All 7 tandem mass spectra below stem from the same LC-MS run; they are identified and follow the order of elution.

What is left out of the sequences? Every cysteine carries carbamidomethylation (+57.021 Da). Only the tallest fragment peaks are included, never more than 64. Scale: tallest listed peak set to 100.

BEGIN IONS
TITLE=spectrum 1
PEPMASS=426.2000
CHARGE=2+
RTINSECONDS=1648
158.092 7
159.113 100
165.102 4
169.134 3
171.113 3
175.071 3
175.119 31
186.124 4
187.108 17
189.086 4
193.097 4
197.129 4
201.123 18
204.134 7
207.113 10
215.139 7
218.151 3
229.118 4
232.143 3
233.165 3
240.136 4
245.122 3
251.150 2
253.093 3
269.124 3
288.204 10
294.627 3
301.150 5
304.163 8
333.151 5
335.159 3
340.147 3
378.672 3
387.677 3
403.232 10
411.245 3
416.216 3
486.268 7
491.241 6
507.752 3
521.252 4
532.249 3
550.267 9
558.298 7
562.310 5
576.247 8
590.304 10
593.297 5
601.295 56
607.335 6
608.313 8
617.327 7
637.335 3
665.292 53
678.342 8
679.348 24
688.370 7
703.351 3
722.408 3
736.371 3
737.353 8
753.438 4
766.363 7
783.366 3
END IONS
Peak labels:
* 159.113 = a2
* 601.295 = y5-CH4SO
* 665.292 = y5
* 175.119 = y1
* 201.123 = int. VE-CO
* 187.108 = b2
* 403.232 = y3
* 550.267 = y4
* 304.163 = y2
* 158.092 = y1-NH3
* 486.268 = y4-CH4SO
* 301.150 = y5-CH4SO++
* 333.151 = y5++
* 229.118 = int. VE
* 532.249 = y4-H2O
Ranking:
1. SVDM(ox)VER (prob. 0.99)
Precursor mass error: -0.0 ppm
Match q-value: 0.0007
Protein's organism: Aquifex aeolicus
Termini: one end was not made by the enzyme

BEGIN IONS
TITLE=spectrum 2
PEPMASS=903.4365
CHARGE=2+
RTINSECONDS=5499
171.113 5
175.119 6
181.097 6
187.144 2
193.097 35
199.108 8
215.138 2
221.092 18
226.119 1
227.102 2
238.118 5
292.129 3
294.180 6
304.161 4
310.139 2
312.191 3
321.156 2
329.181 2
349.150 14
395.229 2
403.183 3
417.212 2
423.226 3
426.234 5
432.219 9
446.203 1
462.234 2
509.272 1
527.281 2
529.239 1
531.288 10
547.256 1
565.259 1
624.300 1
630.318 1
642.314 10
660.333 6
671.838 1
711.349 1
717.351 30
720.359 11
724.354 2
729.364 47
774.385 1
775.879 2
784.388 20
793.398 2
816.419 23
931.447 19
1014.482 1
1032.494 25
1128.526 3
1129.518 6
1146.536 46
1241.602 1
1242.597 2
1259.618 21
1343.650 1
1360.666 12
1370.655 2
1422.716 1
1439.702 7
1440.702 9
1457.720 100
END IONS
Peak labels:
* 1457.720 = y13
* 729.364 = y13++
* 1146.536 = b11
* 193.097 = a2
* 717.351 = y6
* 1032.494 = y9
* 816.419 = y7
* 1259.618 = y11
* 784.388 = y14-H2O++
* 931.447 = y8
* 221.092 = b2
* 349.150 = b3
* 1360.666 = y12
* 720.359 = y13-H2O++
* 531.288 = y4
* 1440.702 = y13-NH3
* 432.219 = y3
* 199.108 = int. PT
* 1439.702 = y13-H2O
* 294.180 = int. PTL-H2O
* 1129.518 = b11-NH3
* 181.097 = int. PT-H2O
* 175.119 = y1
* 660.333 = b6
* 171.113 = int. PT-CO
* 426.234 = int. PTLN
* 304.161 = y2
* 1128.526 = b11-H2O
* 292.129 = int. YQ
* 312.191 = int. PTL
* 321.156 = a3
* 1242.597 = y11-NH3
* 187.144 = int. TL-CO
* 793.398 = y14++
* 527.281 = int. PTLNT
* 329.181 = int. TLN
* 215.138 = int. TL
* 1014.482 = y9-H2O
* 1343.650 = y12-NH3
* 446.203 = b4
* 529.239 = b5-H2O
* 630.318 = y11++
* 671.838 = y12-H2O++
* 565.259 = y10-NH3++
* 1241.602 = y11-H2O
* 226.119 = int. QP
Ranking:
1. GYQPTLNTDVGEVQER (prob. 0.99)
Precursor mass error: -0.4 ppm
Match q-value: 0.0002
Protein's organism: Aquifex aeolicus
Termini: one end was not made by the enzyme

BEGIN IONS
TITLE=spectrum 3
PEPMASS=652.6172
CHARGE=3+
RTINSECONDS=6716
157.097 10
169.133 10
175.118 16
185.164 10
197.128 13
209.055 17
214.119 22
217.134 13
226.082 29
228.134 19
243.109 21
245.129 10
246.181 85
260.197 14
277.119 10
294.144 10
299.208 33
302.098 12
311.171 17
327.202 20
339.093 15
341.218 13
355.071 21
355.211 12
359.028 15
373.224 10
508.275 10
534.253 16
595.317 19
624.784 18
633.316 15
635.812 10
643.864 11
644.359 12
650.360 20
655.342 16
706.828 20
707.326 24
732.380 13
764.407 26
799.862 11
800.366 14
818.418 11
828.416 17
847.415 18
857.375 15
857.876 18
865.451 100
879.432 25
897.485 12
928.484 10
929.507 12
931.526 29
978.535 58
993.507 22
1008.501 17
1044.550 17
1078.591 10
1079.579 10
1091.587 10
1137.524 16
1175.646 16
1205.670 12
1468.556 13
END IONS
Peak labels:
* 246.181 = y2
* 226.082 = b2-NH3
* 879.432 = y7
* 707.326 = y11++ M+1
* 243.109 = b2
* 706.828 = y11++
* 624.784 = y10-NH3++
* 857.876 = y14++ M+1
* 1137.524 = y9
* 655.342 = y5
* 857.375 = y14++
* 800.366 = y13++ M+1
* 302.098 = int. N(deam)GE
* 799.862 = y13++
* 508.275 = y4
Ranking:
1. NQN(deam)GEFQEESHFFDVK (prob. 0.99)
Precursor mass error: -1.8 ppm
Protein's organism: Aquifex aeolicus

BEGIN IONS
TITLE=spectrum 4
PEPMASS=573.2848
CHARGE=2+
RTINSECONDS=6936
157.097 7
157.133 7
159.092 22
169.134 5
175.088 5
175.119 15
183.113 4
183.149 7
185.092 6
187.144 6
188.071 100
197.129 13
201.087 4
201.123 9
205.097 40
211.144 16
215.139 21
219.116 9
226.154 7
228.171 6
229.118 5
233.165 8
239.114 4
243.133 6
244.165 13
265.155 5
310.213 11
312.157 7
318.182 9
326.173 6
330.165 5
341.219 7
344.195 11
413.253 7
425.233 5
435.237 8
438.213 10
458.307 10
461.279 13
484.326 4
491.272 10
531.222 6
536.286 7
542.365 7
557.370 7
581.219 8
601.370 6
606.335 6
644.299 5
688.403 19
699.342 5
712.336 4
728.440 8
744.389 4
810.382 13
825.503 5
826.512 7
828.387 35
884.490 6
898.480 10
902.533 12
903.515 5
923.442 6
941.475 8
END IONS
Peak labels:
* 205.097 = y1
* 828.387 = b7
* 159.092 = immonium W
* 810.382 = b7-H2O
* 318.182 = y2
* 941.475 = b8
* 435.237 = b4
* 157.097 = a2
* 536.286 = b5
* 531.222 = int. HTYE
* 185.092 = b2
* 699.342 = b6
Ranking:
1. SPIHTYELW (prob. 0.99)
Precursor mass error: -0.2 ppm
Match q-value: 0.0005
Protein's organism: Aquifex aeolicus
Termini: one end was not made by the enzyme

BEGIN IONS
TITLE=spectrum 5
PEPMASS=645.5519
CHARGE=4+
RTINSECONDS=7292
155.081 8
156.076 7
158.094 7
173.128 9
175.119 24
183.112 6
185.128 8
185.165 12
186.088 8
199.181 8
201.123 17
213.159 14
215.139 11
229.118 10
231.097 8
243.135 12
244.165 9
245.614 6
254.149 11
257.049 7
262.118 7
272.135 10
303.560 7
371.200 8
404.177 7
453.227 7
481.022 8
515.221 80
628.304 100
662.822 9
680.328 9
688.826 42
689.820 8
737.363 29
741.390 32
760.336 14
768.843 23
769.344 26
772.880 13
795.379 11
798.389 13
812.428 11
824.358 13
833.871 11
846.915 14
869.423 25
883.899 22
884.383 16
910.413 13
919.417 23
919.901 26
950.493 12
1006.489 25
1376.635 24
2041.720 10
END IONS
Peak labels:
* 628.304 = b6
* 515.221 = b5
* 688.826 = y11++
* 741.390 = b7
* 769.344 = y12++ M+1
* 1006.489 = y8
* 869.423 = y7
* 175.119 = y1
* 1376.635 = y11
* 919.417 = y15++
* 768.843 = y12++
* 883.899 = y14++
* 201.123 = int. SL
* 760.336 = y12-NH3++
* 910.413 = y15-H2O++
* 798.389 = y6
* 824.358 = y13-H2O++
* 243.135 = int. LE
* 215.139 = int. LE-CO
* 812.428 = b8
* 229.118 = int. DI
* 272.135 = b2
* 173.128 = int. SL-CO
* 231.097 = int. TE
* 371.200 = b7++
* 185.128 = int. IA
* 156.076 = b3-H2O++
* 158.094 = y1-NH3
* 183.112 = int. SL-H2O
Ranking:
1. RN(deam)GADIIATECPLCHASLEMYR via the M+1 peak (prob. 0.90)
Protein's organism: Aquifex aeolicus

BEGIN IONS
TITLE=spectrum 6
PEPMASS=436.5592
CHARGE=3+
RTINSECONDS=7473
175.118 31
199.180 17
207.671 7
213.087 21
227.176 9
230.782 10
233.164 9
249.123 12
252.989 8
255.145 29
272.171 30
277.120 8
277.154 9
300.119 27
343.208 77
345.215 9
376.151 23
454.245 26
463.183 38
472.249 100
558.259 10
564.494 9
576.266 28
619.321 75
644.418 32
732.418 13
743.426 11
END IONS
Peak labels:
* 472.249 = y4
* 343.208 = y3
* 619.321 = y5
* 463.183 = b4
* 175.118 = y1
* 272.171 = y2
* 255.145 = y2-NH3
* 576.266 = b5
* 300.119 = b3
* 454.245 = y4-H2O
* 376.151 = int. PDY
* 213.087 = int. PD
* 199.180 = int. LL-CO
* 249.123 = int. FE-CO
* 558.259 = b5-H2O
* 227.176 = int. LL
* 277.154 = int. YL
* 277.120 = int. FE
Ranking:
1. SPDYLLFEAPR (prob. 0.99)
Precursor mass error: +0.0 ppm
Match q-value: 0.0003
Protein's organism: Aquifex aeolicus
Termini: one end was not made by the enzyme

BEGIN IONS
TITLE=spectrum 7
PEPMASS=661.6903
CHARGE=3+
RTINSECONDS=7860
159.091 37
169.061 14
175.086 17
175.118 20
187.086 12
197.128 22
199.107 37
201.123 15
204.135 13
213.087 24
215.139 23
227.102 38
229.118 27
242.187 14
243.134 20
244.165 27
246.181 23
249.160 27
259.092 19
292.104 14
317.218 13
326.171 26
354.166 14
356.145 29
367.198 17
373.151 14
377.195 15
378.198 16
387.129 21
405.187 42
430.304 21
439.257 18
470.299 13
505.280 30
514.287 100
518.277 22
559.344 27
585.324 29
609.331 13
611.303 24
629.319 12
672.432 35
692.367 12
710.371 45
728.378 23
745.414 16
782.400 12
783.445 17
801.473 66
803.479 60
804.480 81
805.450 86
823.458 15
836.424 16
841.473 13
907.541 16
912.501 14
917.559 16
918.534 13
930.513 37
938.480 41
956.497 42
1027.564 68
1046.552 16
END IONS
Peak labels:
* 514.287 = y9++
* 1027.564 = y9
* 801.473 = y7
* 710.371 = b6-H2O
* 956.497 = b8
* 938.480 = b8-H2O
* 227.102 = int. PE
* 199.107 = int. PE-CO
* 930.513 = y8
* 672.432 = y6
* 505.280 = y9-H2O++
* 356.145 = int. PEE
* 229.118 = int. EV
* 559.344 = y5
* 326.171 = int. LDP
* 213.087 = int. DP
* 611.303 = b5-H2O
* 246.181 = y2
* 215.139 = int. EL-CO
* 728.378 = b6
* 518.277 = b9-H2O++
* 430.304 = y4
* 243.134 = int. EL
* 259.092 = b2
* 201.123 = int. EV-CO
* 823.458 = b7-H2O
* 912.501 = y8-H2O
* 354.166 = b3-H2O
* 242.187 = int. LK
* 841.473 = b7
* 317.218 = y3
* 470.299 = int. LKEV
* 629.319 = b5
Ranking:
1. EELKEVLDPEELELAVK (prob. 0.99)
Precursor mass error: +1.6 ppm
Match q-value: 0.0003
Protein's organism: Aquifex aeolicus
Termini: one end was not made by the enzyme

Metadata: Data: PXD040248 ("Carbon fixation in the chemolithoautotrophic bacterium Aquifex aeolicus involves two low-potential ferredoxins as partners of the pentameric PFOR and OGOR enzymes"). Sample from Aquifex aeolicus. Sample details: strain: VF5; material: cells; medium: SME mineral medium with thiosulfate under H2/CO2; time: late exponential phase; extract: total protein extract (5% SDS), S-Trap digestion. Enzyme used for proteolysis: trypsin. Instrument: Q Exactive; fragmentation: HCD.